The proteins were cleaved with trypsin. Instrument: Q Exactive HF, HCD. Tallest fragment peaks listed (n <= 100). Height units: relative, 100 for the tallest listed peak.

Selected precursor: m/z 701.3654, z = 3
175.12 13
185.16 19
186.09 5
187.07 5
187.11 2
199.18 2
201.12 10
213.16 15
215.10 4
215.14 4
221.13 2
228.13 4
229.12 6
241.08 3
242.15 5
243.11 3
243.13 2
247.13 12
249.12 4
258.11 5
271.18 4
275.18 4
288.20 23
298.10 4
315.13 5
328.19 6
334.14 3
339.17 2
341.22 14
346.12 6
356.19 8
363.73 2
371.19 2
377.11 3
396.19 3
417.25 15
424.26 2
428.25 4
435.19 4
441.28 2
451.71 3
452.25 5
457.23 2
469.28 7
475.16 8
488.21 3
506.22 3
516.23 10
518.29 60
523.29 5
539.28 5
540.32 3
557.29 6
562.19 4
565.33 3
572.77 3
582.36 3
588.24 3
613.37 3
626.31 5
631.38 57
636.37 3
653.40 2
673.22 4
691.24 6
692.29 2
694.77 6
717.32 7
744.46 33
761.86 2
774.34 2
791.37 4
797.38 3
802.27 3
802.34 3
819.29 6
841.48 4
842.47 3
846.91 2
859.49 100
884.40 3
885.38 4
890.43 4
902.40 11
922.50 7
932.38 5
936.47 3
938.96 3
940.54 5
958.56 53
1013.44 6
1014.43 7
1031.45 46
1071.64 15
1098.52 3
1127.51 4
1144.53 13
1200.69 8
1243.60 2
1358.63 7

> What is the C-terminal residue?
Arginine, R.

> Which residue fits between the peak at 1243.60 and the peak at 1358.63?
That is a gap of 115.03, so it matches aspartate (D) (residue mass 115.03).

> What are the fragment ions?
y1 (175.12); y2 (288.20); y3 (417.25); y4 (518.29); y5 (631.38); y6 (744.46); y7 (859.49); y8 (958.56); y9 (1071.64); y10 (1200.69); b2 (213.16); b3 (341.22); b4 (428.25); b5 (557.29); b6 (717.32); b7 (774.34); b8 (902.40); b9 (1031.45); b10 (1144.53); b11 (1243.60); b12 (1358.63); y2-NH3 (271.18); y5-H2O (613.37); y6-H2O²⁺ (363.73); y7-H2O (841.48); y16-H2O²⁺ (936.47); b5-H2O (539.28); b8-H2O (884.40); b8-NH3 (885.38); b9-H2O (1013.44); b9-NH3 (1014.43); b10-NH3 (1127.51); a2 (185.16); internal GQ (186.09); internal VD-CO (187.11); internal DL-CO (201.12); internal VD (215.10); internal LT (215.14); internal DL (229.12); internal LQ (242.15); internal EL (243.13); internal QE (258.11); internal GQE (315.13); internal LVD (328.19); internal C[Carbamidomethyl]GQ (346.12); internal QEL (371.19); internal SEC[Carbamidomethyl] (377.11); internal ELVD (457.23); internal EC[Carbamidomethyl]GQ (475.16)

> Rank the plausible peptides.
* VLQSEC[Carbamidomethyl]GQELVDLLTELR - 99%